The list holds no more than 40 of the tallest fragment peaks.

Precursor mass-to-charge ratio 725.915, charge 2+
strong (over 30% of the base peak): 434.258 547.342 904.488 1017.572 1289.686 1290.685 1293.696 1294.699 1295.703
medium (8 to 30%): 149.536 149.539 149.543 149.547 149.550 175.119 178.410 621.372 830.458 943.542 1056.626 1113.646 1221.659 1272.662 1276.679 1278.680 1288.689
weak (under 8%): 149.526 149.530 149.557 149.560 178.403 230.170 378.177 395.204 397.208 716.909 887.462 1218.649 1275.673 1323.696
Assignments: 175.119 -> y1 | 395.204 -> y3 | 621.372 -> y5 | 904.488 -> y8 | 1017.572 -> y9 | 434.258 -> b1 | 547.342 -> b2 | 830.458 -> b5 | 943.542 -> b6 | 1056.626 -> b7 | 1113.646 -> b8 | 378.177 -> y3-NH3 | 887.462 -> y8-NH3 | 716.909 -> prec-H2O++ | 397.208 -> internal LPGE
First choice: (+304.21)-ELPGELLGYR - high
Calculated monoisotopic mass: 1449.8152 Da
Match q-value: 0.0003
From protein: Receptor-type tyrosine-protein phosphatase F (PTPRF, P10586)
Position in protein: 845-854
Organism: Homo sapiens
Neutral mass: 1449.815 Da

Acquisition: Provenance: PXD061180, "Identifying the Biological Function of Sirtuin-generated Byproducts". The biological material was derived from Homo sapiens. The proteins underwent trypsin digestion. Instrument: Orbitrap Fusion Lumos, HCD.